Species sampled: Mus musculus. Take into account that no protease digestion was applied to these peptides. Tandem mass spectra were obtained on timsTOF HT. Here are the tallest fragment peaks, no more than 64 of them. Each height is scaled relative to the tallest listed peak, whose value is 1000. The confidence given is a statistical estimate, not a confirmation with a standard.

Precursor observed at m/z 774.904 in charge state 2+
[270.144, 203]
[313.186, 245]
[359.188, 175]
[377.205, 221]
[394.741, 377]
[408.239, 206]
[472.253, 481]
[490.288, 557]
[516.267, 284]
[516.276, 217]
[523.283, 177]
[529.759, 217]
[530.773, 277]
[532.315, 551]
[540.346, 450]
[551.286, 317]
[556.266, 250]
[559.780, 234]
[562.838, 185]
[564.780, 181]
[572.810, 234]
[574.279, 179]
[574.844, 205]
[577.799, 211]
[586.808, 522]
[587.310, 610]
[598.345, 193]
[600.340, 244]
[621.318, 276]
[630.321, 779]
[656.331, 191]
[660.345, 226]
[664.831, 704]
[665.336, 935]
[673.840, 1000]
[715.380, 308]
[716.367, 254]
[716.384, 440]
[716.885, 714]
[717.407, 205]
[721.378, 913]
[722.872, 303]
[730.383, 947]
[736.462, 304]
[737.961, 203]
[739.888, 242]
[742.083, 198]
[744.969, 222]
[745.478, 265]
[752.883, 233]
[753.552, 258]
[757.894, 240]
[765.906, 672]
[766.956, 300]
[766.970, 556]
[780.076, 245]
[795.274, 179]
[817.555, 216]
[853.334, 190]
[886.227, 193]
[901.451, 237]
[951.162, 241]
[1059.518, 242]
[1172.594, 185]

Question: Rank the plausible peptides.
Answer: [Acetyl]-SVSRKDWSALSSLA
ID confidence: 99%

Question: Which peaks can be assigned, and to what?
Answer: y4-H2O 359.188 | y4 377.205 | b4 472.253 | y5 490.288 | y10-NH3++ 530.773 | b10-H2O++ 577.799 | b10++ 586.808 | b10++ isotope 587.310 | b5 600.340 | b11-H2O++ 621.318 | b11++ 630.321 | b12-H2O++ 664.831 | b12-NH3++ 665.336 | b12++ 673.840 | b6 715.380 | b13-H2O++ 721.378 | b13++ 730.383 | parent-H2O++ 765.906 | b7 901.451 | b9 1059.518 | b10 1172.594

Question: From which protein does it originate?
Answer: Ladinin-1 (Lad1, P57016), residues 2 to 15.